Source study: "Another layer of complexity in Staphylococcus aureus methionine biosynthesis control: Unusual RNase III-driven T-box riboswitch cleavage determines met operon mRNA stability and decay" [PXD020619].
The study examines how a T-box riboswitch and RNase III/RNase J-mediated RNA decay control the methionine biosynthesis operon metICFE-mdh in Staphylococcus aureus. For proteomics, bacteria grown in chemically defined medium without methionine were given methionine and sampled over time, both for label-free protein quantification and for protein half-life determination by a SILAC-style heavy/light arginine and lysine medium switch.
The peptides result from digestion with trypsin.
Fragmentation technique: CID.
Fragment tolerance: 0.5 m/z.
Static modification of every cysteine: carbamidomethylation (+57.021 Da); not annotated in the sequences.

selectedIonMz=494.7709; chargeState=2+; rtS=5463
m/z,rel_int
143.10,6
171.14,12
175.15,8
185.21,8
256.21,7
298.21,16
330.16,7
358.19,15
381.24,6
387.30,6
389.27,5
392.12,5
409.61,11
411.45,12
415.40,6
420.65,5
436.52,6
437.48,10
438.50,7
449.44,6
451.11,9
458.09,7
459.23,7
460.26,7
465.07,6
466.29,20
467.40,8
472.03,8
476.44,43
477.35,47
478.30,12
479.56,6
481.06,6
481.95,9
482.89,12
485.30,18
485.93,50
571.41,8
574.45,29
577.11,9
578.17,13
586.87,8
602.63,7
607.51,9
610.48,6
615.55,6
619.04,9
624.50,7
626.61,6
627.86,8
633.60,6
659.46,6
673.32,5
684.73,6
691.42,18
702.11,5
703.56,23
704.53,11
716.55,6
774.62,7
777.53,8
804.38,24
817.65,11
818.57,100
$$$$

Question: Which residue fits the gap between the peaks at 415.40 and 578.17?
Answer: The residue matching the gap of 162.77 is tyrosine (Y), residue mass 163.06.

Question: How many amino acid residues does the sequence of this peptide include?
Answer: Residue count: 8.

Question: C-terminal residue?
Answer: Arginine (R)

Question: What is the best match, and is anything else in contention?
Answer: {"GIDEYLIR(+10.01)": 0.99}

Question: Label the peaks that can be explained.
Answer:
143.10,a_2
171.14,b_2
185.21,y_1
298.21,y_2
387.30,a_4
411.45,y_3
415.40,b_4
466.29,y_7^2
485.93,precursor-H2O^2
574.45,y_4
578.17,b_5
673.32,b_6-H2O
691.42,b_6
703.56,y_5
704.53,y_5+i
804.38,b_7
818.57,y_6